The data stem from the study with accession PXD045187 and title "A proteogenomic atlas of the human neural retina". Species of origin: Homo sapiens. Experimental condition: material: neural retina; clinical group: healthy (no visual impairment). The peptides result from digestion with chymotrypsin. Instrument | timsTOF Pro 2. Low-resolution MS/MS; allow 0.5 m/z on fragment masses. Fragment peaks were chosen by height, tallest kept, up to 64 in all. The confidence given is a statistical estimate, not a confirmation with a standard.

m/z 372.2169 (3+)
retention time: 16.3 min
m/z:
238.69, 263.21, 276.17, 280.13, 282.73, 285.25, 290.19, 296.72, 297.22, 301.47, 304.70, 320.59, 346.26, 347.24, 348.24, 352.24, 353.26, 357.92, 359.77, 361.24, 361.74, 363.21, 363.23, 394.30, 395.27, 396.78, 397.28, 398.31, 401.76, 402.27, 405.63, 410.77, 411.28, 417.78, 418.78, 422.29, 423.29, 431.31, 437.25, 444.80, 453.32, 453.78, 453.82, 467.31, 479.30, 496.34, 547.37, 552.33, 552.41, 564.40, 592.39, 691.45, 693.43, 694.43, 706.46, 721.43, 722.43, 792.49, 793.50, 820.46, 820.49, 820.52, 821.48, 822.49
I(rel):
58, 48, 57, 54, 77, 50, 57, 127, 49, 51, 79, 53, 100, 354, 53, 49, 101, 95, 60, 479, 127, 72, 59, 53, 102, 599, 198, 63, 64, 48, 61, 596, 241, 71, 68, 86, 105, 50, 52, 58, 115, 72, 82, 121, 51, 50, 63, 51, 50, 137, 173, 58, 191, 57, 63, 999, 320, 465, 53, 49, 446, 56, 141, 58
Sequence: RKHGLEVIY
Estimated probability: 99%
Could also be: n/a
Molecular formula: C51H83N15O13; Theoretical neutral mass: 1113.6295 Da; Precursor error: -0.5 ppm; Share of listed intensity explained: 42%; Protein: Heat shock protein HSP 90-alpha (HSP90AA1, P07900); Neutral mass: 1113.629 Da
Marked peaks: 721.43 (b6); 410.77 (b7 2+); 361.24 (b6 2+); 820.49 (b7); 722.43 (b6 M+1); 693.43 (y6); 592.39 (b5); 296.72 (b5 2+); 467.31 (b8 2+); 422.29 (b3); 694.43 (y6 M+1); 479.30 (b4); 285.25 (b2)